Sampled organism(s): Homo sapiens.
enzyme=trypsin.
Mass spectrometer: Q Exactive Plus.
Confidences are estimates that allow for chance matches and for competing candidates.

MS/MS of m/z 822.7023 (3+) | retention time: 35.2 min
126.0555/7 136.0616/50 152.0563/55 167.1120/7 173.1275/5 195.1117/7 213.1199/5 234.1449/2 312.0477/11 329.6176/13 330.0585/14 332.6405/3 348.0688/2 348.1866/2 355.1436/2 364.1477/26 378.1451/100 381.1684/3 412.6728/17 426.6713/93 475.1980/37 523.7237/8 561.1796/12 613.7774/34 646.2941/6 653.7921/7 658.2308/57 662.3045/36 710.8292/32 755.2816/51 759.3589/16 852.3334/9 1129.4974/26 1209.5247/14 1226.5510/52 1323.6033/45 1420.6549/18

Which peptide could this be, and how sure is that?
MGPDC(+57.02)PPPPPPPPPNNNNNNNSK (99%)

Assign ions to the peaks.
195.1117 is internal-PP | 234.1449 is y2 | 348.1866 is y3 | 355.1436 is internal-C(+57.02)PP | 561.1796 is b5 | 613.7774 is y11++ | 653.7921 is y12-NH3++ | 658.2308 is b6 | 662.3045 is y12++ | 710.8292 is y13++ | 755.2816 is b7 | 759.3589 is y14++ | 852.3334 is b8 | 1129.4974 is y10 | 1209.5247 is y11-NH3 | 1226.5510 is y11 | 1323.6033 is y12 | 1420.6549 is y13

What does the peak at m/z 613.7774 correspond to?
At m/z 613.7774: y11++, corresponding to the last 11 residues (PPNNNNNNNSK), charge 2+.

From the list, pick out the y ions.
y2, y3, y10, y11, y12, y13 and y14.

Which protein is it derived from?
Isoform 3 of Retrotransposon-derived protein PEG10 (PEG10, Q86TG7-3), residues 1 to 23.

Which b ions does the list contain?
b5, b6, b7 and b8.